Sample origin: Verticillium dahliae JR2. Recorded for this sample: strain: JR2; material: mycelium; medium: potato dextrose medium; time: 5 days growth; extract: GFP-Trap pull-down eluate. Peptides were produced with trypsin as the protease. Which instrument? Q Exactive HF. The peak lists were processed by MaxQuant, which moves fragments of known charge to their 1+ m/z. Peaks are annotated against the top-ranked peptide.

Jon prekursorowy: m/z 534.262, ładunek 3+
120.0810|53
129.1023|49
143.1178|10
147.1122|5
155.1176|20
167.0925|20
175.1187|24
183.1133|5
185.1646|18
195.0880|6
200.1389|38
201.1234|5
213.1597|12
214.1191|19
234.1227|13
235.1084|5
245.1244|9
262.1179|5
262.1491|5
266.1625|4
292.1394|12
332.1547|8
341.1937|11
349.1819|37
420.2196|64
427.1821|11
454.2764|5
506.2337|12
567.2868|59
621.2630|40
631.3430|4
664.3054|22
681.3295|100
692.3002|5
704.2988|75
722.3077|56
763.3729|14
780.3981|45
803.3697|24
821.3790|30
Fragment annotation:
m/z 120.0810: Imm-F
m/z 167.0925: a1
m/z 175.1187: y1
m/z 183.1133: TV-H2O internal
m/z 201.1234: TV internal
m/z 214.1191: VN internal
m/z 234.1227: NF-CO internal
m/z 245.1244: y2-NH3
m/z 262.1179: NF internal
m/z 262.1491: y2
m/z 292.1394: b2
m/z 332.1547: y3-NH3
m/z 349.1819: y3
m/z 420.2196: y4
m/z 427.1821: PDVD internal
m/z 506.2337: b4
m/z 567.2868: y5
m/z 621.2630: b5
m/z 664.3054: y6-NH3
m/z 681.3295: y6
m/z 704.2988: b6-H2O
m/z 722.3077: b6
m/z 763.3729: y7-NH3
m/z 780.3981: y7
m/z 803.3697: b7-H2O
m/z 821.3790: b7
Match: H[+57.0215]PDVDTVVNFASSR (weak) or [+57.0215]-HPDVDTVVNFASSR (very weak)
Source protein: ATP citrate synthase (BJF96_g365, A0A2J8D2Y1) | Position in protein: 105-118 | Species: Verticillium dahliae | Observed mass: 1599.764 Da